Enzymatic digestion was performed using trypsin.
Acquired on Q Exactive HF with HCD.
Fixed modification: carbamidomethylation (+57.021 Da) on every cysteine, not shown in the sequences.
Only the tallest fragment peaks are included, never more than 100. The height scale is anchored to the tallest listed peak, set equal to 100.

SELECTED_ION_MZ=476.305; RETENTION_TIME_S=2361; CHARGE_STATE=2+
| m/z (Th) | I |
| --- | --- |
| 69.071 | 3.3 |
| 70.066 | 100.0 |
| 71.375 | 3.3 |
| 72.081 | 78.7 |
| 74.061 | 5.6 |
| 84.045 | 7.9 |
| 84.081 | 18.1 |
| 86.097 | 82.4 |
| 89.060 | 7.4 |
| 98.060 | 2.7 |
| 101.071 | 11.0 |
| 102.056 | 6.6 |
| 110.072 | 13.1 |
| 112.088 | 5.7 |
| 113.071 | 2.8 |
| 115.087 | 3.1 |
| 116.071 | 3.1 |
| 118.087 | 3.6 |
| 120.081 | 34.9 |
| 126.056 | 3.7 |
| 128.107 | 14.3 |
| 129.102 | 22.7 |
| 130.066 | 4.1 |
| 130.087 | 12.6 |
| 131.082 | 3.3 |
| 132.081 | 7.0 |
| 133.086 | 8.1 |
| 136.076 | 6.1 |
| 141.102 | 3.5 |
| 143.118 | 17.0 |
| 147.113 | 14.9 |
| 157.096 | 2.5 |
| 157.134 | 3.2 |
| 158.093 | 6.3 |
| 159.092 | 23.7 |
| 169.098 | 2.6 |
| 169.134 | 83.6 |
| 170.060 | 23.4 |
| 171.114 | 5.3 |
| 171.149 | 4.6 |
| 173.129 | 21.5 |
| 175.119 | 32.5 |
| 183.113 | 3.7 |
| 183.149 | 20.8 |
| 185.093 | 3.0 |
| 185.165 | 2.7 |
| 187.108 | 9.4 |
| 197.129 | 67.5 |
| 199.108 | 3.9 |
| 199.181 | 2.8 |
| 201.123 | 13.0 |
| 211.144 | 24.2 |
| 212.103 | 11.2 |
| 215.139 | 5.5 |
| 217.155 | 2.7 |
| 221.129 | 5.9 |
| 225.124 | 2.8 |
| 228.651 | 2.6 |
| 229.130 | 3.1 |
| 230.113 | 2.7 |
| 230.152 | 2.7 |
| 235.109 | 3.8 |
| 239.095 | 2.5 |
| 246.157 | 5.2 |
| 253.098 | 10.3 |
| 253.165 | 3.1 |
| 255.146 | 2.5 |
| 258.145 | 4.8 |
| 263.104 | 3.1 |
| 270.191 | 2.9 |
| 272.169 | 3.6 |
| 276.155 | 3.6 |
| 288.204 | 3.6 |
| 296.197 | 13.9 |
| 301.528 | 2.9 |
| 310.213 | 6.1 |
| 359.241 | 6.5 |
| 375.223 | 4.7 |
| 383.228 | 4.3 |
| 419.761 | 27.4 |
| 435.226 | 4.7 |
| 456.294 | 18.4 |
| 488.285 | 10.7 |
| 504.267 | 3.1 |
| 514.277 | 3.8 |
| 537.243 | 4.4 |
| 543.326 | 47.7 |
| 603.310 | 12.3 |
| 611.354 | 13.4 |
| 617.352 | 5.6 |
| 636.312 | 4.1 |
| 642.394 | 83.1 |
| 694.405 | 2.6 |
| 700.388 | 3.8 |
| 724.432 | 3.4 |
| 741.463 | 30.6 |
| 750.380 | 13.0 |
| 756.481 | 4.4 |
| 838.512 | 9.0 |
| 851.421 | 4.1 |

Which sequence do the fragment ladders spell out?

Since the precursor at m/z 476.305 has charge 2+, its neutral mass is 950.595 Da.

In the y series, reading runs from the C-terminus and begins at water plus a proton (19.018):
y1 175.119: +156.101 = R
y2 246.157: +71.038 = A
y3 359.241: +113.084 = L/I
y4 456.294: +97.053 = P
y5 543.326: +87.032 = S
y6 642.394: +99.068 = V
y7 741.463: +99.069 = V
y8 838.512: +97.049 = P
Subtracting the last y ion from MH+: 113.09 = L/I

With a proton (1.007) as the starting point, the b ladder from the N-terminus reads:
b2 211.144: +210.137 = a gap that may be L/I + P (this step gives no order)
b3 310.213: +99.069 = V

The matching sequence is IPVVSPIAR, which has a calculated mass of 950.591 Da. The mass differences alone cannot distinguish L from I.

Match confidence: 99%
Peak identities:
m/z 70.066: immonium P
m/z 169.134: PV-CO internal
m/z 642.394: y6
m/z 86.097: immonium L/I
m/z 72.081: immonium V
m/z 197.129: PV internal
m/z 543.326: y5
m/z 175.119: y1
m/z 741.463: y7
m/z 419.761: y8 2+
m/z 211.144: b2
m/z 183.149: a2
m/z 456.294: y4
m/z 296.197: PVV internal
m/z 187.108: VS internal
m/z 838.512: y8
m/z 359.241: y3
m/z 158.093: y1-NH3
m/z 310.213: b3
m/z 112.088: immonium R-NH3
m/z 246.157: y2
m/z 383.228: PVVS internal
m/z 272.169: y5 2+
m/z 724.432: y7-NH3
m/z 229.130: y2-NH3
m/z 185.093: SP internal
m/z 228.651: y4 2+
m/z 169.098: VS-H2O internal
m/z 157.096: SP-CO internal